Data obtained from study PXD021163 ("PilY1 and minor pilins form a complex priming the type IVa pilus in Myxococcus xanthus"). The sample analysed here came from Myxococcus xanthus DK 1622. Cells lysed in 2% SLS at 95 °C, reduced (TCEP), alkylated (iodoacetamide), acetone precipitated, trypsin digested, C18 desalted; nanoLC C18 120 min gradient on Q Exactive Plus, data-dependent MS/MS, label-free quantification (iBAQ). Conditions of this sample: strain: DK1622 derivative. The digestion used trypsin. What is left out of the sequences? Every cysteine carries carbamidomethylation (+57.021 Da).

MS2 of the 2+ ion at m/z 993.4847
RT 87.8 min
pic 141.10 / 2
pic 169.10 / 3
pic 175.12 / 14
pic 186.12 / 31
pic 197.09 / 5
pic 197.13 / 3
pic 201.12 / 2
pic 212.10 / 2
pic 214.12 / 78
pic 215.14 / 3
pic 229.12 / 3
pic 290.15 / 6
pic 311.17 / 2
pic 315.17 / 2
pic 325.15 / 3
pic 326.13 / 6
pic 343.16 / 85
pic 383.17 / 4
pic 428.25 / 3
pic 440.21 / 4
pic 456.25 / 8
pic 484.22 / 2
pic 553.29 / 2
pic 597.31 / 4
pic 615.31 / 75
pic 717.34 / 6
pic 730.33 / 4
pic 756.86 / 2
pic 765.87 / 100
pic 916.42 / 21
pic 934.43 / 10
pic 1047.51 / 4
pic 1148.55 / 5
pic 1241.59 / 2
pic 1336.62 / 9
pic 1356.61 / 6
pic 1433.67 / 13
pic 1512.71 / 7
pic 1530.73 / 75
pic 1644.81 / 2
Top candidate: NVEIPPGMTIGFDPVEDR (99%)
Modifications: none; Precursor mass error: -0.8 ppm; Share of listed intensity explained: 96%; Neutral mass: 1984.955 Da; Order not fixed by the main ion series: N1-V2, G7-M8, G11-F12, P14-E16
Assigned peaks: 175.12 y1 | 186.12 a2 | 197.09 b2-NH3 | 197.13 internal PV | 201.12 internal VE-CO | 214.12 b2 | 215.14 internal TI | 229.12 internal VE | 290.15 y2 | 315.17 a3 | 325.15 b3-H2O | 326.13 b3-NH3 | 343.16 b3 | 383.17 internal PPGM | 428.25 a4 | 456.25 b4 | 484.22 internal PPGMT | 597.31 internal PPGMTI | 615.31 y5 | 717.34 y13++ | 730.33 y6 | 756.86 y14-H2O++ | 765.87 y14++ | 916.42 y8-H2O | 934.43 y8 | 1047.51 y9 | 1148.55 y10 | 1336.62 y12 | 1433.67 y13 | 1512.71 y14-H2O | 1530.73 y14